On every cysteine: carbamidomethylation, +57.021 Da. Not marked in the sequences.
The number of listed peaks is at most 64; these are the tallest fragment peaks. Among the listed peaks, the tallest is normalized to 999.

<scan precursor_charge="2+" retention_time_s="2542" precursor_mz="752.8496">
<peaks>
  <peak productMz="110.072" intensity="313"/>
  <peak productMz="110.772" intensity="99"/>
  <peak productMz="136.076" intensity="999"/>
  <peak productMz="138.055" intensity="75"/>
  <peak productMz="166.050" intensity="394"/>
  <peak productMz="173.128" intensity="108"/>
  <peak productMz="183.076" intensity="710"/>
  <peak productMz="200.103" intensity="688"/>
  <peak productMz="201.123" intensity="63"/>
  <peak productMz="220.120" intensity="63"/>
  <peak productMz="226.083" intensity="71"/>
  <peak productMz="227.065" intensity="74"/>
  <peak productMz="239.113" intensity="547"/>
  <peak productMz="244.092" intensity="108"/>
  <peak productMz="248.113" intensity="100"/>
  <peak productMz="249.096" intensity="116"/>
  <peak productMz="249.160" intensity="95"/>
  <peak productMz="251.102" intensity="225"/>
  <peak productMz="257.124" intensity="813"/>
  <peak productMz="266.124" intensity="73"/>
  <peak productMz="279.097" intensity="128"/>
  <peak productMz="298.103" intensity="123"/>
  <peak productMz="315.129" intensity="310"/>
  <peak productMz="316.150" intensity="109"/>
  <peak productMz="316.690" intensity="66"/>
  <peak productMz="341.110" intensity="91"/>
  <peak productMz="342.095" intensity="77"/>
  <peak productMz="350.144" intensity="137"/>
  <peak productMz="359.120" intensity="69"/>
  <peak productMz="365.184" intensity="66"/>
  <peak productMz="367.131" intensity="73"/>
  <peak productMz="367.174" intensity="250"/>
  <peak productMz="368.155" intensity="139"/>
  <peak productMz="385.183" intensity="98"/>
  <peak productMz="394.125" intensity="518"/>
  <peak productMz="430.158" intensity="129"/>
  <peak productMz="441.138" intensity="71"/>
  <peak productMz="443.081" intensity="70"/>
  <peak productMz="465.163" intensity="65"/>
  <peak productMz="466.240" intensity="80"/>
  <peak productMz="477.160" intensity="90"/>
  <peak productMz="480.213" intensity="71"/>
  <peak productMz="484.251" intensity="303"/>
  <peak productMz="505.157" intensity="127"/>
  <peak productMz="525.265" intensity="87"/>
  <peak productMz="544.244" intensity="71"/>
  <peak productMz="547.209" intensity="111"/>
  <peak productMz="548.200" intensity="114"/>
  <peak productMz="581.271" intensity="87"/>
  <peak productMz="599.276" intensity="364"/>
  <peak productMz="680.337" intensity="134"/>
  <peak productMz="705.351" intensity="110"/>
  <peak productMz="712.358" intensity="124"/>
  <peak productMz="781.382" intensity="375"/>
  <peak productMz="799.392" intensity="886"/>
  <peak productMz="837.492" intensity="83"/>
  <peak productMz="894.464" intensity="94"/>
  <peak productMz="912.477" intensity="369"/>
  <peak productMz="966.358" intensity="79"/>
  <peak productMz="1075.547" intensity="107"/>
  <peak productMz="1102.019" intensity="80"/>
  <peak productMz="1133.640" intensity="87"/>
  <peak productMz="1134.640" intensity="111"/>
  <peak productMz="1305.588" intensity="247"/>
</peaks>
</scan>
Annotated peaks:
Imm-H: 110.072
Imm-Y: 136.076
int. IS-CO: 173.128
b2-NH3: 183.076
b2: 200.103
int. IS: 201.123
y2-H2O: 239.113
int. QD: 244.092
int. DY-CO: 251.102
y2: 257.124
int. QH: 266.124
int. DY: 279.097
b3-NH3: 298.103
b3: 315.129
int. SLD: 316.150
int. QDD: 359.120
y3-H2O: 367.174
y3-NH3: 368.155
y3: 385.183
int. DDY: 394.125
b4: 430.158
y4-H2O: 466.240
y4: 484.251
y5-H2O: 581.271
y5: 599.276
y6: 712.358
y7-H2O: 781.382
y7: 799.392
y8-H2O: 894.464
y8: 912.477
y9: 1075.547
y11: 1305.588
Peptide: AQDDYISLDVQHT (99%)
Modifications: none
Chemical formula: C64H97N17O25
Monoisotopic mass: 1503.6842 Da
Explained intensity: 75%
Cleavages seen: 10 of 12
Organism: Homo sapiens
Neutral mass: 1503.685 Da

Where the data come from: The sample originates from Homo sapiens. Ion dissociation was performed by HCD.